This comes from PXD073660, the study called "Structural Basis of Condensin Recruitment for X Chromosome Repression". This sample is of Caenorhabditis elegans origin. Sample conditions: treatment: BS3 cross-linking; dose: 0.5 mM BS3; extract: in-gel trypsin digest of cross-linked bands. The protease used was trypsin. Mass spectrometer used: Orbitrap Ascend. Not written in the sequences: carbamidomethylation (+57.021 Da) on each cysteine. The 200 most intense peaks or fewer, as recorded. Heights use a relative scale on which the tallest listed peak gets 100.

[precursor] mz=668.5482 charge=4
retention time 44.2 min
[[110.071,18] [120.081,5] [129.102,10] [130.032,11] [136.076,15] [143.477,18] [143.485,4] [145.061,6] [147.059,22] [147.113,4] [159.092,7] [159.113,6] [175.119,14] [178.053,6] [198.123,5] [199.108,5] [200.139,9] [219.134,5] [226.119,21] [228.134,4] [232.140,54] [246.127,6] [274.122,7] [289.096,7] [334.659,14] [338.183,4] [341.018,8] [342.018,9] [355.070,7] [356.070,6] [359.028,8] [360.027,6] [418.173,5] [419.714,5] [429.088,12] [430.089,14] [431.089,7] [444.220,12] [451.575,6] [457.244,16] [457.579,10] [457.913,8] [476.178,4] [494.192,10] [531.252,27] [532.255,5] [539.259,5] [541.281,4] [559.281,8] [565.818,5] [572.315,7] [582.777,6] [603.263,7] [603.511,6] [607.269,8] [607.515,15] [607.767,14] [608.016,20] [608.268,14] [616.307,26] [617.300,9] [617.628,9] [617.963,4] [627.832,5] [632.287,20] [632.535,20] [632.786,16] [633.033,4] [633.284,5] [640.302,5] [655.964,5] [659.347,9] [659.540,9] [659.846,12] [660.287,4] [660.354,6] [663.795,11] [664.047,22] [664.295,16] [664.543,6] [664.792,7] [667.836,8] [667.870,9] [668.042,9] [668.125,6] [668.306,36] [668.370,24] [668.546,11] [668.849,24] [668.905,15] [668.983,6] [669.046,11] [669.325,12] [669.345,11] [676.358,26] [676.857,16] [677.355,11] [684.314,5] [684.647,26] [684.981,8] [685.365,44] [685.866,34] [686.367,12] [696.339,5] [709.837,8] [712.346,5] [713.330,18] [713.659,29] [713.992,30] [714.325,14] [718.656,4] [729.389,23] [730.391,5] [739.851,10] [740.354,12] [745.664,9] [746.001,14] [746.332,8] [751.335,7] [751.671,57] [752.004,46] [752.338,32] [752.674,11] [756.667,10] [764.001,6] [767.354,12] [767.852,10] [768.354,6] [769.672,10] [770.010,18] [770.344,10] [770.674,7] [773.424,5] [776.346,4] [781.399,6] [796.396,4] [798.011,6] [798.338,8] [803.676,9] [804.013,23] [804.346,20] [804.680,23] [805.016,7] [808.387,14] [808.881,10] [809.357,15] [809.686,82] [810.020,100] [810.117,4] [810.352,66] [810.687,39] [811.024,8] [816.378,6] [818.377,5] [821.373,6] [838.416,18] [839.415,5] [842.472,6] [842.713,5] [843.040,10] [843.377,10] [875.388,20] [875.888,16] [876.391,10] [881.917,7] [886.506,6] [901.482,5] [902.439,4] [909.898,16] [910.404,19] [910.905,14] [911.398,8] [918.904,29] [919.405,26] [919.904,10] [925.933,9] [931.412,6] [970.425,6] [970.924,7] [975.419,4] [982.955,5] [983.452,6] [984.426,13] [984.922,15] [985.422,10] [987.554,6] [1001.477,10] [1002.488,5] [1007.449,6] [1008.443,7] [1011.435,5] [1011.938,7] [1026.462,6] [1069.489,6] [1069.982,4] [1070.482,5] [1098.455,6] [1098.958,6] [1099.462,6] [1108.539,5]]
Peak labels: none made
Likeliest peptide: no peptide assigned